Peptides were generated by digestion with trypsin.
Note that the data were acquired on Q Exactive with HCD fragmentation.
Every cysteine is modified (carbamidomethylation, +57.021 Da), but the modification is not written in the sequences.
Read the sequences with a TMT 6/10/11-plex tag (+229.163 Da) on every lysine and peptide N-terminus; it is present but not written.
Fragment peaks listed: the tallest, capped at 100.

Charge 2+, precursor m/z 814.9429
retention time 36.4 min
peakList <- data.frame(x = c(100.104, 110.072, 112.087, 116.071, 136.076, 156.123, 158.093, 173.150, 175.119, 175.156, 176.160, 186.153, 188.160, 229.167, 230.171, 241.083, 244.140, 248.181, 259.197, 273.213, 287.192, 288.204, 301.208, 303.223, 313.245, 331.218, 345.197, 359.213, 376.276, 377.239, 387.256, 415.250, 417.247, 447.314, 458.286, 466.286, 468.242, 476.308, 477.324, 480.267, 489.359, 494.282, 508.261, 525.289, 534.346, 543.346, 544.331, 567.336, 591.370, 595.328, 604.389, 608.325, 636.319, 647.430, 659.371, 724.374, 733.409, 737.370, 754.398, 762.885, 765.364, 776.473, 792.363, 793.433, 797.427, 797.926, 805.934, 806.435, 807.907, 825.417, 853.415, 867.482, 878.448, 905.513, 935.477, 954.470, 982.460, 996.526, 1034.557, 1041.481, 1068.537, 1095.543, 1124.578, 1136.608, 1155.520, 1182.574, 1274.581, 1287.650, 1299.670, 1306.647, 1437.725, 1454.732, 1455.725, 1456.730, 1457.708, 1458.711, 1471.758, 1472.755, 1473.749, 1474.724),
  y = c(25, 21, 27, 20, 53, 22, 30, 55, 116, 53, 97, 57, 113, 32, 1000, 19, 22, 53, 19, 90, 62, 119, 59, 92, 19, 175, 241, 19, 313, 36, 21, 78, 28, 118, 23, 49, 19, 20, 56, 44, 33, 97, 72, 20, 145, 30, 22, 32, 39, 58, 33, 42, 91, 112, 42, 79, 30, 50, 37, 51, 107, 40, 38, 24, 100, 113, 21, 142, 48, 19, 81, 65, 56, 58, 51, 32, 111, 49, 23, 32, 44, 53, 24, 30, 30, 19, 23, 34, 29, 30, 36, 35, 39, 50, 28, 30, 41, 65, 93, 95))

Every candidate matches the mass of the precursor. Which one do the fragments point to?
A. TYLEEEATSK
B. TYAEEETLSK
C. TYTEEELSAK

The peptide is TYTEEELSAK (C). Matches among the b and y ions: 3 for A, 3 for B and 15 for C.

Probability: 0.99
Assigned peaks: imm(Y) at 136.076, cleaved tag at 230.171, a1+ at 303.223, b1+ at 331.218, y1+ at 376.276, y2+ at 447.314, a2+ at 466.286, b2+ at 494.282, y3+ at 534.346, a3+ at 567.336, b3+ at 595.328, y4+ at 647.430, b4+ at 724.374, y5+ at 776.473, prec-H2O++ at 805.934, prec-NH3++ at 806.435, a5+ at 825.417, b5+ at 853.415, y6+ at 905.513, b6+ at 982.460, y7+ at 1034.557, b7+ at 1095.543, b8+ at 1182.574